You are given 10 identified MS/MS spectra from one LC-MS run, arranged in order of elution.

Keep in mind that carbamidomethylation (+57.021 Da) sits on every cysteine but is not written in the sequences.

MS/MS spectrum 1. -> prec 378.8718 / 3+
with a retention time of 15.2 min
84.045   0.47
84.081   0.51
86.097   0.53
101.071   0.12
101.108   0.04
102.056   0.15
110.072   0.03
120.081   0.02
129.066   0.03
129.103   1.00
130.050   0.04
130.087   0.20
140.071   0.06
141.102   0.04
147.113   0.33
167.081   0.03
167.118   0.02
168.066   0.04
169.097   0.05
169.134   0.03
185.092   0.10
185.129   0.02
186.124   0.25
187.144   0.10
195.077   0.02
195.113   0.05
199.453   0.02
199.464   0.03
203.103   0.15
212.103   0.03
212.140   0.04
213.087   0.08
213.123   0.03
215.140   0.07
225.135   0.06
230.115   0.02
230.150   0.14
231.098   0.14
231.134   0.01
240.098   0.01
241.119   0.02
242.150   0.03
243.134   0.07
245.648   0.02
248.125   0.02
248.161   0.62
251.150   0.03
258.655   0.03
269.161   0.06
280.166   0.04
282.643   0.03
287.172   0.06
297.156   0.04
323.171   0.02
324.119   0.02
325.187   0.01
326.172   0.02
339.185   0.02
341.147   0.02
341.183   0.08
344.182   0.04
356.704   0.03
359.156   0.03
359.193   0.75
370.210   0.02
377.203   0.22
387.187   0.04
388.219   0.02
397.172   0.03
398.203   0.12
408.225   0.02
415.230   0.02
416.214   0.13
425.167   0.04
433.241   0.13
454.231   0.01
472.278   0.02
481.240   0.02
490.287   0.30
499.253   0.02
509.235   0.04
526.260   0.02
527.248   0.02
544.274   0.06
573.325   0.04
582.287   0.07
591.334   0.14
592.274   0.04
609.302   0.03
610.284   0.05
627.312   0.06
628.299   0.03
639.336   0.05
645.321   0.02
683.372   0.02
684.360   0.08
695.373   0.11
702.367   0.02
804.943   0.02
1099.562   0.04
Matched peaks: y1 +K = 147.113 | y2 +T = 248.161 | y3 +E = 377.203 | y4 +L = 490.287 | y4++ = 245.648 | y5 +T = 591.334 | b2 +GK = 186.124 | b3 +T = 287.172 | b4 +E = 416.214 | b5 +Q = 544.274 | b6 +T = 645.321 | y1-H2O = 129.103 | y1-NH3 = 130.087 | y2-H2O = 230.150 | y2-NH3 = 231.134 | y3-H2O = 359.193 | y4-H2O = 472.278 | y5-H2O = 573.325 | y6-NH3 = 702.367 | b2-NH3 = 169.097 | b3-H2O = 269.161 | b4-H2O = 398.203 | b5-H2O = 526.260 | b5-NH3 = 527.248 | b6-H2O = 627.312 | b6-NH3 = 628.299 | a4 = 388.219 | internal TL-CO = 187.144 | internal TE-CO = 203.103 | internal QT-H2O = 212.103 | internal TE-H2O = 213.087 | internal TL = 215.140 | internal QT = 230.115 | internal TE = 231.098 | internal LE = 243.134 | internal TLE-H2O = 326.172 | internal TEQ-H2O = 341.147 | internal TLE = 344.182 | internal TEQ = 359.156 | E-H2O immonium = 84.045 | K-NH3 immonium = 84.081 | L/I immonium = 86.097 | Q immonium = 101.071 | K immonium = 101.108 | E immonium = 102.056
Top hit: GKTEQTLETK 0.99
Theoretical neutral mass: 1133.5928 Da; Error: +0.7 ppm; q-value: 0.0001; Stretches of unproven order: G1-K2

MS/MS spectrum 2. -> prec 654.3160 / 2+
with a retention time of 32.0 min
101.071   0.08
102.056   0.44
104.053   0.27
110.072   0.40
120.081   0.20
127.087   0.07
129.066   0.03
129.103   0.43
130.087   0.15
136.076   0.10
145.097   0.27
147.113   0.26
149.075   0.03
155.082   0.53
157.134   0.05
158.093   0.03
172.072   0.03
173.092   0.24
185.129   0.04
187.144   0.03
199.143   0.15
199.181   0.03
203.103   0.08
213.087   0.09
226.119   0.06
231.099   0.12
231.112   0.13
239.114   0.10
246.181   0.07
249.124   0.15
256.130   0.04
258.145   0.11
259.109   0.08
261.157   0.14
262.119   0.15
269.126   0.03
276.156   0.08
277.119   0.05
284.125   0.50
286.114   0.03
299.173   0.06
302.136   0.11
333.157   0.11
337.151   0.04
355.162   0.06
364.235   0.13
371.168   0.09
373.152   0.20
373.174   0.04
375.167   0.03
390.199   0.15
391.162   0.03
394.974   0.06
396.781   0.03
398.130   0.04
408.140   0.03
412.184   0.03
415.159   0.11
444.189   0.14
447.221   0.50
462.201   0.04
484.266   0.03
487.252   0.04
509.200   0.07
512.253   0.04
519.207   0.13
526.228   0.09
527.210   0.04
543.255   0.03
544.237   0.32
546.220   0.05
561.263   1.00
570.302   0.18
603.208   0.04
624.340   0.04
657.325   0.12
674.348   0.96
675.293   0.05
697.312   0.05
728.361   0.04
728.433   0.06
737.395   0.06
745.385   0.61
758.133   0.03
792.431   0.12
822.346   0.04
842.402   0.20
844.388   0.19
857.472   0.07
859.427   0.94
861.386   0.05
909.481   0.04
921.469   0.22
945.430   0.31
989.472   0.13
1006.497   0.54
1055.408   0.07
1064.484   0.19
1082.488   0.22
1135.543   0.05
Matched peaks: y1 +K = 147.113 | y2 +E = 276.156 | y3 +N = 390.199 | y4 +G = 447.221 | y5 +N = 561.263 | y6 +I = 674.348 | y7 +A = 745.385 | y8 +N = 859.427 | y9 +F = 1006.497 | y10 +E = 1135.543 | b2 +AT = 173.092 | b3 +E = 302.136 | y1-H2O = 129.103 | y1-NH3 = 130.087 | y2-H2O = 258.145 | y3-NH3 = 373.174 | y5-H2O = 543.255 | y5-NH3 = 544.237 | y6-NH3 = 657.325 | y7-NH3 = 728.361 | y8-NH3 = 842.402 | y9-NH3 = 989.472 | b2-H2O = 155.082 | b3-H2O = 284.125 | b5-NH3 = 546.220 | b8-NH3 = 844.388 | a2 = 145.097 | internal AI-CO = 157.134 | internal NG = 172.072 | internal AI = 185.129 | internal TE-CO = 203.103 | internal TE-H2O = 213.087 | internal TE = 231.099 | internal EF-CO = 249.124 | internal EF-H2O = 259.109 | internal FN = 262.119 | internal EF = 277.119 | internal NGN = 286.114 | internal NAI = 299.173 | internal FNA = 333.157 | internal EFN-H2O = 373.152 | internal EFN = 391.162 | internal NGNE = 415.159 | internal EFNA = 462.201 | E immonium = 102.056 | F immonium = 120.081
Top hit: ATEFNAINGNEK 0.99
Theoretical neutral mass: 1306.6153 Da; Error: +1.6 ppm; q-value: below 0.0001; Stretches of unproven order: A1-T2

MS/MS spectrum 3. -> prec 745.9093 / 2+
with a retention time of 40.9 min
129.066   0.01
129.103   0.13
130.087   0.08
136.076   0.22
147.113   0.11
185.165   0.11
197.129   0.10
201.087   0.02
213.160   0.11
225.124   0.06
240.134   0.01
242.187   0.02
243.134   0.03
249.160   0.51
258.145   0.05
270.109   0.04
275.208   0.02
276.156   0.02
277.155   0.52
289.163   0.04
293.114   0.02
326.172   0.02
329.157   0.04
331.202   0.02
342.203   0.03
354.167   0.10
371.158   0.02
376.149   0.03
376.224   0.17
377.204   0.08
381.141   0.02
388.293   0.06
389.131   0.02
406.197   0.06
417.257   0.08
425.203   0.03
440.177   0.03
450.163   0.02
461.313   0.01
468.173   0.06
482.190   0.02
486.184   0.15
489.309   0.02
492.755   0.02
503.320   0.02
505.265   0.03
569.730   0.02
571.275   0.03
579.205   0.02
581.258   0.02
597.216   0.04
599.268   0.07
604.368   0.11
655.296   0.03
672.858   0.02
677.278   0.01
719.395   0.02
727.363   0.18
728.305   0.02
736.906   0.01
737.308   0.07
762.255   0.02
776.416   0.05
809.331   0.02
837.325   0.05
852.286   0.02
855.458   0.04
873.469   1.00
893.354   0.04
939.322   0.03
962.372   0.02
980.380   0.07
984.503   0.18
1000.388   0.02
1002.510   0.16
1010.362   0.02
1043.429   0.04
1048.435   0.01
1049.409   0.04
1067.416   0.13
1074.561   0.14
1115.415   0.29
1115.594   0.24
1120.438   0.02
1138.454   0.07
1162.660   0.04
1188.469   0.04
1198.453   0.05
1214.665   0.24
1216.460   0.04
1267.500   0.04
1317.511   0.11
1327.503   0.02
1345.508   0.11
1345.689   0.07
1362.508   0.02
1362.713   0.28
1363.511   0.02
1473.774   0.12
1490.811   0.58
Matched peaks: y1 +K = 147.113 | y2 +K = 275.208 | y3 +L = 388.293 | y4 +D = 503.320 | y5 +T = 604.368 | y6 +D = 719.395 | y7 +G = 776.416 | y8 +P = 873.469 | y9 +E = 1002.510 | y10 +I = 1115.594 | y11 +V = 1214.665 | b2 +YI = 277.155 | b3 +V = 376.224 | b4 +I = 489.309 | b12++ = 672.858 | y1-H2O = 129.103 | y1-NH3 = 130.087 | y8-H2O = 855.458 | y9-H2O = 984.503 | y9-H2O++ = 492.755 | a2 = 249.160 | a4 = 461.313 | precursor-H2O++ = 736.906 | precursor = 1490.811 | internal IV-CO = 185.165 | internal IV = 213.160 | internal IE-H2O = 225.124 | internal LK = 242.187 | internal IE = 243.134 | internal PGD = 270.109 | internal VIE = 342.203 | internal PGDT = 371.158 | internal GDTD = 389.131 | internal PGDTD = 486.184 | internal PGDTDL = 599.268 | Y immonium = 136.076
Top hit: YIVIEPGDTDLKK 0.99
Theoretical neutral mass: 1489.8028 Da; Error: +0.8 ppm; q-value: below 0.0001; Stretches of unproven order: Y1-I2

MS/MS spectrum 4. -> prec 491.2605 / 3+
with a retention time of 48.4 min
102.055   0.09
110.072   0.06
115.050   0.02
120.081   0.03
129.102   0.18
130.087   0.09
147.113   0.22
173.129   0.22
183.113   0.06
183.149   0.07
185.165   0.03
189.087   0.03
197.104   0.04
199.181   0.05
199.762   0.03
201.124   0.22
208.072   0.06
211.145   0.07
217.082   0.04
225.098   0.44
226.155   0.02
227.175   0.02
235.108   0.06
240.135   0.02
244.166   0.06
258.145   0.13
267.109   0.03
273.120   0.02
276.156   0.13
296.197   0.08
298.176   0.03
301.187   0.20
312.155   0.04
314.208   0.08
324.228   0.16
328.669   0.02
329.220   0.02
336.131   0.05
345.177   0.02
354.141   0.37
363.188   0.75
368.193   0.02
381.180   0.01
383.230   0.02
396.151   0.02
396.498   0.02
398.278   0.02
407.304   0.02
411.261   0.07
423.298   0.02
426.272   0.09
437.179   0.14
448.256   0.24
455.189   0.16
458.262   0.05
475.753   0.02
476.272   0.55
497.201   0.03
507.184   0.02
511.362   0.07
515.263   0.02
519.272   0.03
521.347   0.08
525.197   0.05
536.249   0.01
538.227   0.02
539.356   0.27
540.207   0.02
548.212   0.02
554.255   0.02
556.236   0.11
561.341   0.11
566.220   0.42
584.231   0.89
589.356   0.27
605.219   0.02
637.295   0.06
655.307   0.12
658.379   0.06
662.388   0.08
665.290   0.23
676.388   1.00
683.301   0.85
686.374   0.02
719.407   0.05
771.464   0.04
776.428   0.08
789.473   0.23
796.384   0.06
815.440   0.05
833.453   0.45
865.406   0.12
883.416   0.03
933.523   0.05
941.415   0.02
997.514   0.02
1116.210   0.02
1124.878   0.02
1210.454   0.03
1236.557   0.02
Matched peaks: y1 +K = 147.113 | y2 +E = 276.156 | y3 +S = 363.188 | y4 +I = 476.272 | y5 +L = 589.356 | y6 +S = 676.388 | y7 +L = 789.473 | b2 +SH = 225.098 | b3 +E = 354.141 | b4 +T = 455.189 | b5 +E = 584.231 | b6 +V = 683.301 | b7 +L = 796.384 | b8 +S = 883.416 | y1-H2O = 129.102 | y1-NH3 = 130.087 | y2-H2O = 258.145 | y3-H2O = 345.177 | y4-H2O = 458.262 | y6-H2O = 658.379 | y7-H2O = 771.464 | b3-H2O = 336.131 | b4-H2O = 437.179 | b5-H2O = 566.220 | b6-H2O = 665.290 | b8-H2O = 865.406 | a2 = 197.104 | a5 = 556.236 | a6 = 655.307 | internal LS-CO = 173.129 | internal LS-H2O = 183.113 | internal SE-CO = 189.087 | internal LI-CO = 199.181 | internal LS = 201.124 | internal SE = 217.082 | internal LI = 227.175 | internal HE = 267.109 | internal LSL-H2O = 296.197 | internal LSL = 314.208 | internal HETE = 497.201 | E immonium = 102.055 | H immonium = 110.072
Top hit: SHETEVLSLISEK 0.99
Theoretical neutral mass: 1470.7566 Da; Error: +2.1 ppm; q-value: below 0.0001; Stretches of unproven order: S1-H2

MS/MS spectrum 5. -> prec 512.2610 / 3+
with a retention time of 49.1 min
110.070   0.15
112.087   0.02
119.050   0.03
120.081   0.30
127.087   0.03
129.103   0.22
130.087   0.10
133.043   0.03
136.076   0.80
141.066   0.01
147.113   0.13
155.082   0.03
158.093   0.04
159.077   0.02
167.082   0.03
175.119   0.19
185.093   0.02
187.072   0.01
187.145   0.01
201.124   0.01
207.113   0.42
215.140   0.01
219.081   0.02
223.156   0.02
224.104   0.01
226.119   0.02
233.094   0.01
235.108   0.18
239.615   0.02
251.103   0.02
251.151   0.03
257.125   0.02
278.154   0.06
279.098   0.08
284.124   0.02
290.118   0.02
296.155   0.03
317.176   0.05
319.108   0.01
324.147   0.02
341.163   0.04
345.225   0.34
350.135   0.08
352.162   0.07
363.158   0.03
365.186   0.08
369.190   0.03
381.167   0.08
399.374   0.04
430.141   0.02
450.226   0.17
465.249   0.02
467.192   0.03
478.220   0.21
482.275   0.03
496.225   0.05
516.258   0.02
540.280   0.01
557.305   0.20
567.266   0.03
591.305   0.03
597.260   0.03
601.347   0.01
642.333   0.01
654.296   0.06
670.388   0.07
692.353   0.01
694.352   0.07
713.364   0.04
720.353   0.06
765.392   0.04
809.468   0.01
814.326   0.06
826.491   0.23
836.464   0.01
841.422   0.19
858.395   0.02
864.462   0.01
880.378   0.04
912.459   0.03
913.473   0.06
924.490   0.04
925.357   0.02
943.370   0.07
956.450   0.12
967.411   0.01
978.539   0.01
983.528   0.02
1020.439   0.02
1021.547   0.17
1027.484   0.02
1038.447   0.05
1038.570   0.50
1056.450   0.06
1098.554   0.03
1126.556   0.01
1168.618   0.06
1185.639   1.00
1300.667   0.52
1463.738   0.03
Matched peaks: y1 +R = 175.119 | y3 +AV = 345.225 | y5 +PD = 557.305 | y6 +I = 670.388 | y7 +R = 826.491 | y9 +PD = 1038.570 | y10 +F = 1185.639 | y11 +D = 1300.667 | y12 +Y = 1463.738 | b2 +AY = 235.108 | b3 +D = 350.135 | y1-NH3 = 158.093 | y5-NH3 = 540.280 | y7-NH3 = 809.468 | y8-NH3 = 924.490 | y9-NH3 = 1021.547 | y10-NH3 = 1168.618 | a2 = 207.113 | internal DA-CO = 159.077 | internal DA = 187.072 | internal YD-CO = 251.103 | internal YD = 279.098 | internal PDA = 284.124 | internal PDR = 369.190 | internal PDRI = 482.275 | internal FPDR = 516.258 | internal PDRIPD = 694.352 | R-NH3 immonium = 112.087 | F immonium = 120.081 | Y immonium = 136.076
Top hit: AYDFPDRIPDAVR 0.99
Theoretical neutral mass: 1533.7576 Da; Error: +2.3 ppm; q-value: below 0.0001; Stretches of unproven order: P5-D6, P9-D10, A11-V12

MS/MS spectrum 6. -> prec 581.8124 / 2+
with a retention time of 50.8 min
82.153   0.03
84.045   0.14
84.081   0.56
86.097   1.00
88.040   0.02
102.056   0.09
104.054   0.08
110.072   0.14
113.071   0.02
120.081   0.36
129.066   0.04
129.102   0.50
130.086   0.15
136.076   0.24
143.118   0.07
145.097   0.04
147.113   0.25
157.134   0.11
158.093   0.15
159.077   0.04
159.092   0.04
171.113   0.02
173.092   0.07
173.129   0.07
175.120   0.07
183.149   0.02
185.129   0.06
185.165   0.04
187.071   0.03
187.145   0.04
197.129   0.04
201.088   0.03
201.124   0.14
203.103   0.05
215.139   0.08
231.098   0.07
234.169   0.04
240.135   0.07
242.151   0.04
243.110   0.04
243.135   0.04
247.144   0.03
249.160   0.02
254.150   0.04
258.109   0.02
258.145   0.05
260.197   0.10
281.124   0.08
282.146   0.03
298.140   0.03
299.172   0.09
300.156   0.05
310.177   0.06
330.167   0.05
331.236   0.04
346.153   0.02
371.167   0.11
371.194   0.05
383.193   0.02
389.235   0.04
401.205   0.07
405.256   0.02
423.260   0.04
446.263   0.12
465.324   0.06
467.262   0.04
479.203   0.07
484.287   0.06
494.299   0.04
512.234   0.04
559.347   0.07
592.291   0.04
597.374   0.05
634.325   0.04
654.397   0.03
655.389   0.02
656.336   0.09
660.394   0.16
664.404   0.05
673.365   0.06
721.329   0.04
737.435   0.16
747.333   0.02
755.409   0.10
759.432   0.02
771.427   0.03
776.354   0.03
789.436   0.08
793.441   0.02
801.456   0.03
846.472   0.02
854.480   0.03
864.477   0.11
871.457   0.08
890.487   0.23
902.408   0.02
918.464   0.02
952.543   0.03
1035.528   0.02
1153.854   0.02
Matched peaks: y1 +K = 147.113 | y2 +L = 260.197 | y5 +FFT = 655.389 | y7 +TD = 871.457 | y1-H2O = 129.102 | y1-NH3 = 130.086 | K-NH3 immonium = 84.081 | L/I immonium = 86.097 | D immonium = 88.040 | F immonium = 120.081 | Y immonium = 136.076
Top hit: KYTDFFTLK 0.95
Theoretical neutral mass: 1161.6070 Da; Error: +2.8 ppm; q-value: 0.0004; Stretches of unproven order: K1-Y2, T3-D4, F5-T7

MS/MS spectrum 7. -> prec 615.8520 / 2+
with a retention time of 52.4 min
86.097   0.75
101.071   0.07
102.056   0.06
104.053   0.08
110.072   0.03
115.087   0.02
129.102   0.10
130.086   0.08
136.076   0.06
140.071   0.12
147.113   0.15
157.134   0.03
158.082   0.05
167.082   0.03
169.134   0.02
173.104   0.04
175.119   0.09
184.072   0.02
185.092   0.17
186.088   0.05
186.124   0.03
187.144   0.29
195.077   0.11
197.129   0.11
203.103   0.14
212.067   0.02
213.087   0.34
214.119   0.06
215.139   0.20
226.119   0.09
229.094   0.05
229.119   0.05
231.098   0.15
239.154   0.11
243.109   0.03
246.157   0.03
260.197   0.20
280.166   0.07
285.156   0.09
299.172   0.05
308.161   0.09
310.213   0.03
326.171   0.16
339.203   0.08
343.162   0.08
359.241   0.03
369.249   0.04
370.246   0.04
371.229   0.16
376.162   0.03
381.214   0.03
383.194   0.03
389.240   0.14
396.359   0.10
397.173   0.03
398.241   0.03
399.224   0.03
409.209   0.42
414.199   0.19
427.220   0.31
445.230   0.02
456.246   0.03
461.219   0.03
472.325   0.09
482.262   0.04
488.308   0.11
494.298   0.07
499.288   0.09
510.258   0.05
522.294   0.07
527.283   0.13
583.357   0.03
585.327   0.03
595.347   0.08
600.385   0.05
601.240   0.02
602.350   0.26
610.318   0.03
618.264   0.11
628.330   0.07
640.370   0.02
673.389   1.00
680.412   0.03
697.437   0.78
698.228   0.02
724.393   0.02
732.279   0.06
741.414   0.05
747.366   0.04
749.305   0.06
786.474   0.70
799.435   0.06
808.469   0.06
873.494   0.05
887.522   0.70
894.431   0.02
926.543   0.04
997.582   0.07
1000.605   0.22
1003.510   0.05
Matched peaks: y1 +K = 147.113 | y2 +I = 260.197 | y3 +E = 389.240 | y4 +V = 488.308 | y5 +N = 602.350 | y6 +A = 673.389 | y7 +L = 786.474 | y8 +T = 887.522 | y9 +L = 1000.605 | b2 +ET = 231.098 | b4 +LT = 445.230 | y1-H2O = 129.102 | y1-NH3 = 130.086 | y3-H2O = 371.229 | y5-NH3 = 585.327 | b2-H2O = 213.087 | b3-H2O = 326.171 | b4-H2O = 427.220 | a1 = 102.056 | a2 = 203.103 | internal AN = 186.088 | internal NV-CO = 186.124 | internal TL-CO = 187.144 | internal TL-H2O = 197.129 | internal NV = 214.119 | internal TL = 215.139 | internal VE = 229.119 | internal ANV = 285.156 | internal LAN = 299.172 | internal NVE = 343.162 | internal LANV = 398.241 | internal ANVE = 414.199 | internal NVEI = 456.246 | L/I immonium = 86.097
Top hit: ETLTLANVEIK 0.99
Theoretical neutral mass: 1229.6867 Da; Error: +2.2 ppm; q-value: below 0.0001; Stretches of unproven order: E1-T2
Likely also present: NNFNQMVATQPQLIAR (3+), giving y1 = 175.119 | b2 = 229.094 | y2 = 246.157 | y3 = 359.241 | b3 = 376.162 | y4 = 472.325 | y5 = 600.385 | b5 = 618.264 | y6 = 697.437 | b6 = 749.305 | y8 = 926.543 | y9 = 997.582

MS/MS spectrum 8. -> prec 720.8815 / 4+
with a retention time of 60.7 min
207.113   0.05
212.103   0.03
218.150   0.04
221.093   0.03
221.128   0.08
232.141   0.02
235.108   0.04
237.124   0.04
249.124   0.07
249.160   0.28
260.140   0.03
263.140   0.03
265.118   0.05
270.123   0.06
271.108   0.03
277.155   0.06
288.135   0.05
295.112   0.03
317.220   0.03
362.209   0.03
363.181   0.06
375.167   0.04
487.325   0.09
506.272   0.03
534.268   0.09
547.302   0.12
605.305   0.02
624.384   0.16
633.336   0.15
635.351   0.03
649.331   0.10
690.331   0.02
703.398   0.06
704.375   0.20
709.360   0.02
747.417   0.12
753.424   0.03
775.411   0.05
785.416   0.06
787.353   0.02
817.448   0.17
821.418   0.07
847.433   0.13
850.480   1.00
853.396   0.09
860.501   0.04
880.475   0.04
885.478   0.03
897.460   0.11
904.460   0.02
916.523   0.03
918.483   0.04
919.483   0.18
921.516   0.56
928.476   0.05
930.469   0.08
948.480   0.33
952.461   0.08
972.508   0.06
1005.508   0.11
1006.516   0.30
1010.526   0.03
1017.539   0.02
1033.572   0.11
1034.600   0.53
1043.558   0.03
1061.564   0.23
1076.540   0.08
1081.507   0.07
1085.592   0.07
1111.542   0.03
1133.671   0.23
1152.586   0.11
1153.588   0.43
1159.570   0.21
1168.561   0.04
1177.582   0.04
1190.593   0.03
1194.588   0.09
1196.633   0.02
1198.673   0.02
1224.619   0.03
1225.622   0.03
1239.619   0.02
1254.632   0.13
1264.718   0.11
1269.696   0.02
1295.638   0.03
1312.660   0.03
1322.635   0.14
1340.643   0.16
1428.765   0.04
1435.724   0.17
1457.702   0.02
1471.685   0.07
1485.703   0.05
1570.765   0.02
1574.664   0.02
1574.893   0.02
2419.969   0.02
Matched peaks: y2 +AK = 218.150 | y3 +V = 317.220 | y5 +GL = 487.325 | y6 +H = 624.384 | y7 +E = 753.424 | y8 +P = 850.480 | y9 +A = 921.516 | y10 +L = 1034.600 | y11 +V = 1133.671 | y12 +M = 1264.718 | y19++ = 1017.539 | b2 +IY = 277.155 | b5 +TTR = 635.351 | b7 +PD = 847.433 | b8 +T = 948.480 | b9 +L = 1061.564 | b10 +Y = 1224.619 | b8-H2O = 930.469 | b9-H2O = 1043.558 | b13-H2O = 1435.724 | a2 = 249.160 | a9 = 1033.572 | a10 = 1196.633 | internal YG = 221.093 | internal YT-CO = 237.124 | internal YT = 265.118 | internal YM = 295.112 | internal PEHGL = 534.268 | internal PEHGLV = 633.336 | b10 13C = 1225.622
Top hit: IYTTRPDTLYGATYMVLAPEHGLVAK 0.99
Theoretical neutral mass: 2879.4892 Da; Error: +2.7 ppm; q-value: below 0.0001; Stretches of unproven order: I1-Y2, T3-R5, P6-D7, G11-Y14, G22-L23, A25-K26

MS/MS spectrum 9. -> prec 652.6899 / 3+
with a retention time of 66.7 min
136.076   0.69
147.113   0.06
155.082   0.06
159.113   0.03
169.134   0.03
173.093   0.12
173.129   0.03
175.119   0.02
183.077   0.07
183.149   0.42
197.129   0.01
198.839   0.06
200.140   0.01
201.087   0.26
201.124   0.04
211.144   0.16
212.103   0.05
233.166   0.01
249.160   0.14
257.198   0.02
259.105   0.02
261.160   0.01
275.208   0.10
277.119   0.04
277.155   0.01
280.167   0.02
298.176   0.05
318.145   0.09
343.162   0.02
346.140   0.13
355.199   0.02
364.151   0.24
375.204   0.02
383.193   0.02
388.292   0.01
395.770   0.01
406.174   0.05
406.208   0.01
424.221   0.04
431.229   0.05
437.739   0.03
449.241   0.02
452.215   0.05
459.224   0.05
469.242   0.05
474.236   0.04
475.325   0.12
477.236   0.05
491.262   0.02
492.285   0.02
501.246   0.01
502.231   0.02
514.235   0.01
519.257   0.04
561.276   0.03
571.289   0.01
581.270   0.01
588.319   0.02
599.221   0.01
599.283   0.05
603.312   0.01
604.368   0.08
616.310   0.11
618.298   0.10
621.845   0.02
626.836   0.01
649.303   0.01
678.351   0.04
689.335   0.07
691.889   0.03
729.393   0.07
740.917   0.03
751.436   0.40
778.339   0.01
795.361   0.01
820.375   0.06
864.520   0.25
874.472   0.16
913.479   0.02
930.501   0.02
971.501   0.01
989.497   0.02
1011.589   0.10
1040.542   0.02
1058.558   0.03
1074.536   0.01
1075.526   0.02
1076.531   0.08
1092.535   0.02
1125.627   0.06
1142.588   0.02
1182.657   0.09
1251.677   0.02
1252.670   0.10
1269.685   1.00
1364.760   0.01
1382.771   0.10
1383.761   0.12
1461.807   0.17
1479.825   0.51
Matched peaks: y1 +K = 147.113 | y2 +K = 275.208 | y3 +I = 388.292 | y4 +S = 475.325 | y5 +E = 604.368 | y6 +F = 751.436 | y7 +I = 864.520 | y8 +F = 1011.589 | y9 +N = 1125.627 | y10 +G = 1182.657 | y11 +S = 1269.685 | y12 +L = 1382.771 | y12++ = 691.889 | y13 +P = 1479.825 | b2 +EA = 201.087 | b3 +Y = 364.151 | b4 +I = 477.236 | b10 = 1092.535 | y2-H2O = 257.198 | y11-H2O = 1251.677 | y11-NH3 = 1252.670 | y11-NH3++ = 626.836 | y12-H2O = 1364.760 | y13-H2O = 1461.807 | b2-H2O = 183.077 | b3-H2O = 346.140 | b4-H2O = 459.224 | b10-H2O = 1074.536 | a2 = 173.093 | a4 = 449.241 | internal LS-CO = 173.129 | internal IP-CO = 183.149 | internal LS = 201.124 | internal IP = 211.144 | internal FI-CO = 233.166 | internal YI-CO = 249.160 | internal SGN = 259.105 | internal FI = 261.160 | internal FE = 277.119 | internal YI = 277.155 | internal PLS-H2O = 280.167 | internal PLS = 298.176 | internal PLSG = 355.199 | internal NFI = 375.204 | internal SGNF = 406.174 | internal PLSGN = 469.242 | internal PLSGNF = 616.310 | Y immonium = 136.076
Top hit: EAYIPLSGNFIFESIKK 0.99
Theoretical neutral mass: 1955.0404 Da; Error: +3.8 ppm; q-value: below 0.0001; Stretches of unproven order: E1-A2

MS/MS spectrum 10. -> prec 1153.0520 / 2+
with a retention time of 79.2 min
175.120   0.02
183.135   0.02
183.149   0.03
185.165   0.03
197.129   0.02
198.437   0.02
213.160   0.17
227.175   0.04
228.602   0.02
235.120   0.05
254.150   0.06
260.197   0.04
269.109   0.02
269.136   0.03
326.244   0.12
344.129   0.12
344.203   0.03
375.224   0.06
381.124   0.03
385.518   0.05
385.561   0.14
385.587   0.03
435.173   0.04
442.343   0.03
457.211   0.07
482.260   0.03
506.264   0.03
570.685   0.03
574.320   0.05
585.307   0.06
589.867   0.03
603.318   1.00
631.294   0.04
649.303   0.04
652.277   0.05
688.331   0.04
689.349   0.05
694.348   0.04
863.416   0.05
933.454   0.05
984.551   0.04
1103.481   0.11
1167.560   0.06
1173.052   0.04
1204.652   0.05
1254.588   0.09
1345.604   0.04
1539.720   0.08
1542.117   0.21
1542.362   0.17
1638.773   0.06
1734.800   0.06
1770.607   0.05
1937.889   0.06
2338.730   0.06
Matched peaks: y2 +LK = 260.197 | y3 +D = 375.224 | y4 +M = 506.264 | y5 +P = 603.318 | y8 +CGI = 933.454 | y10 +AY = 1167.560 | y11 +S = 1254.588 | y14 +DAV = 1539.720 | y5-H2O = 585.307 | b4-H2O = 435.173 | b6-H2O = 649.303 | internal PMD = 344.129 | internal YCG = 381.124 | internal IPMD = 457.211
Top hit: YGMTTIVDAVSAYCGIPMDLK 0.90
Theoretical neutral mass: 2304.0840 Da; Error: +2.4 ppm; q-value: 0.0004; Stretches of unproven order: Y1-V7, D8-V10, A12-Y13, C14-I16, L20-K21

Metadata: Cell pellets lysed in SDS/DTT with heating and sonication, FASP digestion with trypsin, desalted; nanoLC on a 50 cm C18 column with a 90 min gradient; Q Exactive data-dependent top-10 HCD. Experimental condition: organism: Treponema phagedenis; material: cell pellet. Peptides were generated by digestion with trypsin. Recorded on Q Exactive.